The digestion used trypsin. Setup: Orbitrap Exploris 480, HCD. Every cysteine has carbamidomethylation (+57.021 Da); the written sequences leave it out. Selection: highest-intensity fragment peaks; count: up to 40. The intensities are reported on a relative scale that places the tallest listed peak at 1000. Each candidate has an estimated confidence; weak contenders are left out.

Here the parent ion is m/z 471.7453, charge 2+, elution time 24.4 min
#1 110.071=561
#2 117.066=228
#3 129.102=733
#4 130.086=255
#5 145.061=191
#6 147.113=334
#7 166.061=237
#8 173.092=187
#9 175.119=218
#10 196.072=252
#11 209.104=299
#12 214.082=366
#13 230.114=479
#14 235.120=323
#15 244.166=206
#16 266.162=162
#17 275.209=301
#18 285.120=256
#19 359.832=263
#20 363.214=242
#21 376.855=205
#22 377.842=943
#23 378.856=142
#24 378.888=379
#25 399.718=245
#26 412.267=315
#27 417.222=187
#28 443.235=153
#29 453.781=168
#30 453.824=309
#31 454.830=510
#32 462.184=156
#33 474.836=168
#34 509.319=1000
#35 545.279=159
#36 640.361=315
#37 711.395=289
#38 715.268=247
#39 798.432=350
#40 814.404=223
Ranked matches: {"GSSAMPHKK": 0.99}
Calculated monoisotopic mass: 941.4753 Da | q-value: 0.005 | From protein: Adenylosuccinate lyase (GQ588_05365, A0A857DIE7) | Residues: 261-269 | Species: Dehalobacter restrictus
Peak labels:
#1 110.071=561 "immonium H"
#2 117.066=228 "a2"
#3 129.102=733 "y1-H2O"
#4 130.086=255 "y1-NH3"
#5 145.061=191 "b2"
#6 147.113=334 "y1"
#7 166.061=237 "none"
#8 173.092=187 "none"
#9 175.119=218 "none"
#10 196.072=252 "none"
#11 209.104=299 "none"
#12 214.082=366 "b3-H2O"
#13 230.114=479 "none"
#14 235.120=323 "int PH"
#15 244.166=206 "none"
#16 266.162=162 "int HK"
#17 275.209=301 "y2"
#18 285.120=256 "b4-H2O"
#19 359.832=263 "none"
#20 363.214=242 "int PHK"
#21 376.855=205 "none"
#22 377.842=943 "none"
#23 378.856=142 "none"
#24 378.888=379 "none"
#25 399.718=245 "y7^2+"
#26 412.267=315 "y3"
#27 417.222=187 "none"
#28 443.235=153 "y8^2+"
#29 453.781=168 "none"
#30 453.824=309 "none"
#31 454.830=510 "none"
#32 462.184=156 "none"
#33 474.836=168 "none"
#34 509.319=1000 "y4"
#35 545.279=159 "none"
#36 640.361=315 "y5"
#37 711.395=289 "y6"
#38 715.268=247 "none"
#39 798.432=350 "y7"
#40 814.404=223 "none"